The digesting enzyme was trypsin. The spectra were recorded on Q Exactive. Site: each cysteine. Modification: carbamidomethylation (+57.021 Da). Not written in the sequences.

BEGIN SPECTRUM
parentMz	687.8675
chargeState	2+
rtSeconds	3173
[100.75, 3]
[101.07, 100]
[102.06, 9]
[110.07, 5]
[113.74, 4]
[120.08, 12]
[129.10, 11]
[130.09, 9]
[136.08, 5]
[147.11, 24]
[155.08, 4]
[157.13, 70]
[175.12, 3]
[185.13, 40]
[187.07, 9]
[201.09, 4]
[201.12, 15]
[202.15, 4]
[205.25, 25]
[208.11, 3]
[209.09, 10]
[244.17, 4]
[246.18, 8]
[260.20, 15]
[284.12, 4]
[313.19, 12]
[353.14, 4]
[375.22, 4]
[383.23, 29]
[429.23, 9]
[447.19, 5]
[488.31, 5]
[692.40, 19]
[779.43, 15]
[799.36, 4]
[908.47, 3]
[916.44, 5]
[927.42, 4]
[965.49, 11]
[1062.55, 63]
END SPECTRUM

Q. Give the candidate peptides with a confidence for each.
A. AIQPGESPYSVVK (high, 99%)

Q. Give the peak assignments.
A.
m/z 101.07: immonium Q
m/z 102.06: immonium E
m/z 129.10: y1-H2O+
m/z 130.09: y1-NH3+
m/z 136.08: immonium Y
m/z 147.11: y1+
m/z 155.08: internal PG
m/z 157.13: a2+
m/z 185.13: b2+
m/z 187.07: internal GE
m/z 246.18: y2+
m/z 284.12: internal PGE
m/z 313.19: b3+
m/z 692.40: y6+
m/z 779.43: y7+
m/z 908.47: y8+
m/z 965.49: y9+
m/z 1062.55: y10+

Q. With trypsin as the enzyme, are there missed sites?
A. Count: 0.

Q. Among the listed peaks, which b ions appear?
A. b2 and b3.

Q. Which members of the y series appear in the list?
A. y1, y2, y6, y7, y8, y9 and y10.

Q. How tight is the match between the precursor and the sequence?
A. Calculated m/z: 687.8668; error: +1.0 ppm.